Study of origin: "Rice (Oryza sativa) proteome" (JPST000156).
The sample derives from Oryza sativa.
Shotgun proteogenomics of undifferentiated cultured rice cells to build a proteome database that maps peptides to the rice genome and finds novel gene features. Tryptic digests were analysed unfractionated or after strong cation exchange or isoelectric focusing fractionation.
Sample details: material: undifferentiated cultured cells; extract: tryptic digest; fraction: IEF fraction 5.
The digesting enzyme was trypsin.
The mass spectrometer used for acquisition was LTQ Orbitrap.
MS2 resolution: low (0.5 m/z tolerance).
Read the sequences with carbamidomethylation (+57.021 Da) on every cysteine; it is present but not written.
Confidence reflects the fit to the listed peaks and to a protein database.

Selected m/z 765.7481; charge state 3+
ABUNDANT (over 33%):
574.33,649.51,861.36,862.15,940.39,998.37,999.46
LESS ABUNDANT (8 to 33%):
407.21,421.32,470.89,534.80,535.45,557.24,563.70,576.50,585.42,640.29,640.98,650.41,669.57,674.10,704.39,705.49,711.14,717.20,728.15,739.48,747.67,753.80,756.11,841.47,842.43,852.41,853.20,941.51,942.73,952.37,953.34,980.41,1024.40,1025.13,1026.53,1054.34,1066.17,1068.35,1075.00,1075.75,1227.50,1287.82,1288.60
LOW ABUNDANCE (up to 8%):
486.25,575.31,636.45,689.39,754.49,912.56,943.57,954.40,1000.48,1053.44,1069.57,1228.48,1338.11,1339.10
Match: SRLEAFHVQTKPVIDYYTK
Confidence: very strong, 99%
Alternatives: -
Modifications: none
Precursor mass error: +7.2 ppm
Organism: Oryza sativa
Measured neutral mass: 2294.222 Da
Residues the ladder does not order: S1-R2, L3-E4, A5-F6, P12-V13, I14-D15
Peak identities:
ion	m/z
y4	574.33
y8	998.37
y9^2	563.70
y12^2	728.15
y17^2	1026.53
b4	486.25
b6	704.39
b7	841.47
b7^2	421.32
b8	940.39
b8^2	470.89
b9^2	534.80
b10^2	585.42
b11^2	649.51
b13^2	747.67
b15^2	861.36
b17^2	1024.40
b18^2	1075.00
y11-H2O^2	669.57
b10-H2O^2	576.50
b18-H2O^2	1066.17
a8	912.56
b5 or y4-NH3	557.24
y4+i	575.31
b6+i	705.49
b7+i	842.43
b8+i	941.51
y8+i	999.46